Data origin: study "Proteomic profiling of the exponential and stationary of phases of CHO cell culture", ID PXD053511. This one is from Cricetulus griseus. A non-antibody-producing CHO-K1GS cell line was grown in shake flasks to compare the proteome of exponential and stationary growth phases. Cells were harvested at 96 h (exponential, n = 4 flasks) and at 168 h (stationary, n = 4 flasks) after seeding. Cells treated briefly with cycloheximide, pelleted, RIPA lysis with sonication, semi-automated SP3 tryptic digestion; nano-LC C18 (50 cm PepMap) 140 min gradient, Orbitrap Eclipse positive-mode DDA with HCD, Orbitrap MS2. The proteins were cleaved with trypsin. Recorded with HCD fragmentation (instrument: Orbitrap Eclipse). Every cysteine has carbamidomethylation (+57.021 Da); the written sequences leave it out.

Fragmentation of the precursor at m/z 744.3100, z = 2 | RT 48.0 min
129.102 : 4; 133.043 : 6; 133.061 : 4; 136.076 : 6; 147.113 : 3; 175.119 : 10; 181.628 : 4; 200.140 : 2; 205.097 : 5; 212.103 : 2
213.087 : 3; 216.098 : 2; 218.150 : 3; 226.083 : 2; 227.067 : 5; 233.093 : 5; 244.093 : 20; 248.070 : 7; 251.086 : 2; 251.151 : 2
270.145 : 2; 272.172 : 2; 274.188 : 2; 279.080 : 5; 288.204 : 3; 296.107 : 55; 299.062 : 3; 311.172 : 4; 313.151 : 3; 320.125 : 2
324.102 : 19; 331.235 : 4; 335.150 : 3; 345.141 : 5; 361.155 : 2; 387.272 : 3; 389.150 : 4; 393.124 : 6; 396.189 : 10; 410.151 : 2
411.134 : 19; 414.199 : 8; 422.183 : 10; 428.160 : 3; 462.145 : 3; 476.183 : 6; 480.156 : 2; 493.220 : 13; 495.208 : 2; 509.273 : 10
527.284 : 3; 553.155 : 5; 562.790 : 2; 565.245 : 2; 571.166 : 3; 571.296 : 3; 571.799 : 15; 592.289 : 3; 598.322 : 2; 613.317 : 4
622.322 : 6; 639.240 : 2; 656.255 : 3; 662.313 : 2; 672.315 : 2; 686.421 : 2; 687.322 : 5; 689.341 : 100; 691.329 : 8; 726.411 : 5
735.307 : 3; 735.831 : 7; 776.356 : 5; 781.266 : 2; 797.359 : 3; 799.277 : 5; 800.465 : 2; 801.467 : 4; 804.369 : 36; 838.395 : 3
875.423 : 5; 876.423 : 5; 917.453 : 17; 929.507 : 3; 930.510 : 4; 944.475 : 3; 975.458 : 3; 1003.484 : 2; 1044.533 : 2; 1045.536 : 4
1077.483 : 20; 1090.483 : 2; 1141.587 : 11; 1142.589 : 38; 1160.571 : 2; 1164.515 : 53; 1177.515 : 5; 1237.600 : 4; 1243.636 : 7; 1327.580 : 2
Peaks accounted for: 133.04 = a1+, 136.08 = immonium Y, 175.12 = y1+, 213.09 = internal-DP, 248.07 = internal-SC, 296.11 = a2+, 324.10 = b2+, 335.15 = y2+, 361.16 = internal-SCL, 389.15 = internal-CLD, 393.12 = b3-H2O+, 411.13 = b3+, 422.18 = y3+, 476.18 = internal-SCLD, 493.22 = y4+, 553.16 = b4-H2O+, 571.17 = b4+, 592.29 = y5+, 672.32 = y6-NH3+, 689.34 = y6+, 735.31 = prec-H2O++, 781.27 = b6-H2O+, 799.28 = b6+, 804.37 = y7+, 917.45 = y8+, 1077.48 = y9+, 1164.52 = y10+, 1327.58 = y11+
Proposed sequence: CYSCLDPVASCR, very strong, 99%
PTMs: only the fixed ones
Calculated mass: 1486.6003 Da
Precursor error: +3.5 ppm
Share of listed intensity explained: 56%
Protein match: MAC-inhibitory protein (Cd59, A0A9J7H2U5)
Location: 26-37
Precursor neutral mass: 1486.605 Da
Order not shown by the fragments: none
Probable second peptide in the scan: DQTPDENAEVIVR, charge 2, m/z 743.36; its peaks: 244.09 = b2+, 274.19 = y2+, 345.14 = b3+, 387.27 = y3+, 686.42 = y6+, 800.47 = y7+, 929.51 = y8+, 1044.53 = y9+, 1141.59 = y10+